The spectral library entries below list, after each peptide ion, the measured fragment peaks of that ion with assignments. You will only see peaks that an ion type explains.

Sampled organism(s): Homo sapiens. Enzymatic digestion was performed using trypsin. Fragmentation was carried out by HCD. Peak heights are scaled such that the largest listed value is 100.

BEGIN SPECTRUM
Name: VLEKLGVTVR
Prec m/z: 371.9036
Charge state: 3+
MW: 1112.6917
# Ion m/z	Abundance (%)	annotation
158.093	2	y1-17
173.128	5	int(VT-28)
175.119	25	y1
183.112	6	int(VT-18)
185.164	39	a2
201.123	5	int(VT)
213.159	5	b2
215.138	13	int(LE-28)
240.134	36	int(EK-18)
242.185	5	int(KL)
243.134	6	int(LE)
257.160	2	y2-17
258.144	5	int(EK)
270.180	4	int(LGV)
274.187	7	y2
358.207	5	y3-17
375.234	32	y3
378.243	4	y7-17^2
386.754	21	y7^2
442.271	10	y8-18^2
474.305	11	y4
484.313	10	int(LEKL)
507.815	6	y9^2
513.313	4	y5-18
531.323	94	y5
626.400	2	y6-18
644.407	100	y6
772.501	18	y7
END SPECTRUM
Reliability: confident, 99%

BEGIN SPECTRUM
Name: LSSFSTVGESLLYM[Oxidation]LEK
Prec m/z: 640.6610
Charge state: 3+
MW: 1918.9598
# Ion m/z	Abundance (%)	annotation
120.081	14	F immonium
129.102	4	y1-18
130.086	9	y1-17
136.076	14	Y immonium
147.113	16	y1
173.129	34	a2
183.113	3	b2-18
187.071	16	int(GE)
201.124	26	b2
207.113	10	int(SF-28)
235.107	6	int(SF)
243.134	4	int(LE)
256.092	11	int(GES-18)
258.144	10	y2-18
270.145	10	b3-18
274.104	5	int(GES)
276.155	13	y2
311.105	11	int(YM[Oxidation])
389.240	19	y3
390.169	4	int(M[Oxidation]LE)
406.714	10	y6^2
417.212	4	b4-18
424.189	12	int(LYM[Oxidation])
472.278	11	y4-64
504.241	12	b5-18
536.274	23	y4
553.233	4	int(YM[Oxidation]LE)
605.289	12	b6-18
635.341	45	y5-64
699.338	100	y5
704.359	5	b7-18
722.377	3	b7
748.423	34	y6-64
761.385	4	b8-18
812.422	83	y6
861.510	6	y7-64
925.501	17	y7
948.544	5	y8-64
977.451	15	b10-18
1012.543	11	y8
1013.547	11	y8 isotope
1134.606	5	y10-64
1180.590	5	y10-18
1198.604	18	y10
END SPECTRUM
Reliability: confident, 99%